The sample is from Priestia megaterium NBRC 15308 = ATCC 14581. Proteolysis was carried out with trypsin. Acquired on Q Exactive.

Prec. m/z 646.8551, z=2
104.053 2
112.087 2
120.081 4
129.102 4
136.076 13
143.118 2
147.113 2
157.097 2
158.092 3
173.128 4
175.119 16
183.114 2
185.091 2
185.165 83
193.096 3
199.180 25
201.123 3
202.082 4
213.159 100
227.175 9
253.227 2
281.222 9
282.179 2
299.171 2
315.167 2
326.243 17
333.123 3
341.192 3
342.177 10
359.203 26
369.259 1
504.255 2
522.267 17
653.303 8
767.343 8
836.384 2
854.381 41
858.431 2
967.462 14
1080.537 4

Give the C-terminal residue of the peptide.
It is arginine (R).

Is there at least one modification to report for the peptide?
No, there is none to report.

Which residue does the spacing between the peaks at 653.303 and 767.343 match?
The gap amounts to 114.040; the matching residue is asparagine (N) at residue mass 114.043.

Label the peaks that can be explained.
* 175.12 = y1
* 359.20 = y3
* 522.27 = y4
* 653.30 = y5
* 767.34 = y6
* 854.38 = y7
* 967.46 = y8
* 1080.54 = y9
* 213.16 = b2
* 326.24 = b3
* 158.09 = y1-NH3
* 341.19 = y3-H2O
* 342.18 = y3-NH3
* 504.26 = y4-H2O
* 185.17 = a2
* 157.10 = internal PS-CO
* 173.13 = internal IS-CO
* 183.11 = internal IS-H2O
* 185.09 = internal PS
* 199.18 = internal LL-CO
* 201.12 = internal IS
* 202.08 = internal SN
* 227.18 = internal LL
* 315.17 = internal ISN
* 333.12 = internal SNM
* 104.05 = imm. M
* 112.09 = imm. R-NH3
* 136.08 = imm. Y

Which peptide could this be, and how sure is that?
#1 VLLISNMYPSR 99%

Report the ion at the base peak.
The identity of the m/z 213.159 peak is b2: the first 2 residues (VL), charge 1+.